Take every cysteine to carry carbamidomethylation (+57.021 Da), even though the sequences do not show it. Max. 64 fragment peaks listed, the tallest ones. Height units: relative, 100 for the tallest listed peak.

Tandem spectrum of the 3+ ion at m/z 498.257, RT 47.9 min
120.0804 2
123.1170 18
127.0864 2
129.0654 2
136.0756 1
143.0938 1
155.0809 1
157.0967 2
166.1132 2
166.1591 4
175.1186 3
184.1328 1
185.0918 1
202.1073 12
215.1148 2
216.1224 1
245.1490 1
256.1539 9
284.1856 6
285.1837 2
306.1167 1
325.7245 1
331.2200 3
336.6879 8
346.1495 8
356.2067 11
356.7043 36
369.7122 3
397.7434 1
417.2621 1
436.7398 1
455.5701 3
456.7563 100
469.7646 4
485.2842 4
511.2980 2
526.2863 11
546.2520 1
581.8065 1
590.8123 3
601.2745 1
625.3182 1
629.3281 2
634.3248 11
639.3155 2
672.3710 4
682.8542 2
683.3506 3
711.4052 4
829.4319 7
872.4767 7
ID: AGPSEPYVVFDRR, 0.90
Modified residues: none
Elemental formula: C67H101N19O20
Monoisotopic mass: 1491.7470 Da
Cleavages seen: 6 of 12
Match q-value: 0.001
From protein: DUF1995 domain-containing protein (Esi_0006_0071, D8LQF1)
Protein's organism: Ectocarpus siliculosus
Order taken from the database: A1-G2, P6-D11
Peak annotations:
- y1, 175.1186
- y2, 331.2200
- y2^2+, 166.1132
- y8^2+, 526.2863
- y9^2+, 590.8123
- y10^2+, 634.3248
- y11^2+, 682.8542
- y11^3+, 455.5701
- b2, 129.0654
- y3-NH3^2+, 215.1148
- y9-H2O^2+, 581.8065
- y10-H2O^2+, 625.3182
- Imm-F, 120.0804
- Imm-Y, 136.0756
- y11^2+ isotope, 683.3506

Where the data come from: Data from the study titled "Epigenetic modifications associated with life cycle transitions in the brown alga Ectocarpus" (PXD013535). Material from Ectocarpus siliculosus was analysed. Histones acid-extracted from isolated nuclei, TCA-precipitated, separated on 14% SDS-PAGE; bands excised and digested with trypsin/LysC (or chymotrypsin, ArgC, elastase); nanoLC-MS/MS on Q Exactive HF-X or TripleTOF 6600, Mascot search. The sample: strain: Ec32; material: histones from isolated nuclei; extract: acid-extracted histones, SDS-PAGE gel band, protease digest. Cleavage enzyme: trypsin. MS2 spectra: HCD, acquired on Q Exactive HF-X.